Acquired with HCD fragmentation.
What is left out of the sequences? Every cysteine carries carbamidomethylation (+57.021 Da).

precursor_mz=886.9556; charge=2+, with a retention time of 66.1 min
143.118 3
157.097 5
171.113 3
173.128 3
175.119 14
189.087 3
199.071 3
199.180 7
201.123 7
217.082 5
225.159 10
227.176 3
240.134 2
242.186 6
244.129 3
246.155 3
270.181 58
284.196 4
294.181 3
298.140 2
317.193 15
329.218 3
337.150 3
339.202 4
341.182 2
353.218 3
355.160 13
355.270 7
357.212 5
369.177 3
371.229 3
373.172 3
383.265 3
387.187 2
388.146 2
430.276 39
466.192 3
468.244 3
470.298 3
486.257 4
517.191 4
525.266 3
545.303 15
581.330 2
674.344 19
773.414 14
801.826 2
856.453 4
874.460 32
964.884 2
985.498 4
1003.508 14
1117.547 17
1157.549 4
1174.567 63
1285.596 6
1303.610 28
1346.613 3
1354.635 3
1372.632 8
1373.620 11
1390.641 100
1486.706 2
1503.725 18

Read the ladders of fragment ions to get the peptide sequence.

The neutral mass is 1771.897 Da for the 2+ precursor at m/z 886.9556.

From the C-terminus, the y series, with water plus one proton (19.018) as its origin:
y1 175.119: +156.101 = R
y2 246.155: +71.036 = A
y3 317.193: +71.038 = A
y4 430.276: +113.083 = L/I
y5 545.303: +115.027 = D
y6 674.344: +129.041 = E
y7 773.414: +99.070 = V
y8 874.460: +101.046 = T
y9 1003.508: +129.048 = E
y10 1117.547: +114.039 = N
y11 1174.567: +57.020 = G
y12 1303.610: +129.043 = E
y13 1390.641: +87.031 = S
y14 1503.725: +113.084 = L/I
Final y -> MH+: 269.18 = tentatively L/I + R, order unknown

b series, N-terminal residue first, counted from a proton (1.007):
b(n) 157.097: +156.090 = tentatively R, or G + V, order unknown
b(n) 270.181: +113.084 = L/I
b(n) 383.265: +113.084 = L/I
b(n) 470.298: +87.033 = S

That gives [156.090]LLSEGNETVEDLAAR; these steps do not settle the rest. Mass does not tell L from I, so L stands for either.

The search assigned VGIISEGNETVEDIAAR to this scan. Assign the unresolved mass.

- VG: calculated 156.090, observed 156.090
The peptide's calculated mass is 1771.895 Da.

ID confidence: 0.99
Peaks accounted for: 143.12 = internal-GI-CO | 157.10 = b2 | 171.11 = internal-GI | 173.13 = internal-IS-CO | 175.12 = y1 | 189.09 = internal-SE-CO | 199.07 = internal-SE-H2O | 199.18 = internal-II-CO | 201.12 = internal-IS | 217.08 = internal-SE | 227.18 = internal-II | 242.19 = a3 | 246.16 = y2 | 270.18 = b3 | 284.20 = internal-GII | 317.19 = y3 | 355.27 = a4 | 371.23 = internal-GIIS | 383.27 = b4 | 387.19 = internal-ISEG | 388.15 = internal-SEGN | 430.28 = y4 | 470.30 = b5 | 545.30 = y5 | 581.33 = b6-H2O | 674.34 = y6 | 773.41 = y7 | 856.45 = y8-H2O | 874.46 = y8 | 985.50 = y9-H2O | 1003.51 = y9 | 1117.55 = y10 | 1157.55 = y11-NH3 | 1174.57 = y11 | 1285.60 = y12-H2O | 1303.61 = y12 | 1372.63 = y13-H2O | 1373.62 = y13-NH3 | 1390.64 = y13 | 1486.71 = y14-NH3 | 1503.73 = y14